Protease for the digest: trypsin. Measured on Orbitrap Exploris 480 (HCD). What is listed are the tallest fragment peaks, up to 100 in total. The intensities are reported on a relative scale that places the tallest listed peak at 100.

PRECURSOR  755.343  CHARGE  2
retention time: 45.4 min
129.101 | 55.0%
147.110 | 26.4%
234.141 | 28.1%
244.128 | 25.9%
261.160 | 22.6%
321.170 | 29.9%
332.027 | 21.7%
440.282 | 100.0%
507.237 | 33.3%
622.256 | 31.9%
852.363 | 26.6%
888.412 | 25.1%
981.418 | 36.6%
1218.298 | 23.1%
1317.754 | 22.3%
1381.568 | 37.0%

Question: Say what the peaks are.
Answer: 147.110 (y1 +K) | 234.141 (y2 +S) | 321.170 (y3 +S) | 507.237 (y5 +AD) | 622.256 (y6 +D) | 852.363 (y8 +MV) | 981.418 (y9 +E) | 1381.568 (y13) | 244.128 (b2 +KD) | 888.412 (b8) | 129.101 (y1-H2O)

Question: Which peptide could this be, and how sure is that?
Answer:
1. KDADVEMVDADSSK (confidence 0.99)

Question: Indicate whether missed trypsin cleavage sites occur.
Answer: Yes, 1; the enzyme did not cut after K1.

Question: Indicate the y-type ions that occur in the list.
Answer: y1, y2, y3, y5, y6, y8, y9 and y13.

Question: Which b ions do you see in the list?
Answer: b2 and b8.